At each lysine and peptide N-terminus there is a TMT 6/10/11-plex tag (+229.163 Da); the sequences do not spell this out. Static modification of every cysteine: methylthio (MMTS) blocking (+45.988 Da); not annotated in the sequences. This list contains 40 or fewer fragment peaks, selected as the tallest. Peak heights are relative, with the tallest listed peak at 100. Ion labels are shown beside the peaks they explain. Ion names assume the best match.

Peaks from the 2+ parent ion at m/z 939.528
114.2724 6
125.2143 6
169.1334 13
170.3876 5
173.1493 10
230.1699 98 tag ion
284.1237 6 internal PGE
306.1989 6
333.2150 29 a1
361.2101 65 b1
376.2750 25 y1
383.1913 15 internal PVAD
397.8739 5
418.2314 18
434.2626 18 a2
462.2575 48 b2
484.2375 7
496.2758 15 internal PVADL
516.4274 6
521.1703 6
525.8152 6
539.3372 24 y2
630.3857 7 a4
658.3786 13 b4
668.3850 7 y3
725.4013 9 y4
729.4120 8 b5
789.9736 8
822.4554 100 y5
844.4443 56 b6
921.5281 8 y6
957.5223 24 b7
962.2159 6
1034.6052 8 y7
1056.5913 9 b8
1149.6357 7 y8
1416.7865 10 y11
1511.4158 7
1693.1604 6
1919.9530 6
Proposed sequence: MTPVADLVPGEYK, probability 0.99
Mods: only the fixed ones
Formula: C80[13C]8H142N16[15N]2O24S
Intensity explained: 83%
Neutral mass: 1877.041 Da
Stretches of unproven order: P3-V4

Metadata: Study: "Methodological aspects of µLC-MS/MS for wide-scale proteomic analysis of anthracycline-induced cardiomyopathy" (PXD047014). The biological material was derived from Oryctolagus cuniculus. Sample details: strain: New Zealand White; material: left ventricular myocardium; tmt channels: daunorubicin-treated and saline control, 3 animals each. Cleavage enzyme: trypsin. Mass spectrometer Q Exactive, fragmentation HCD.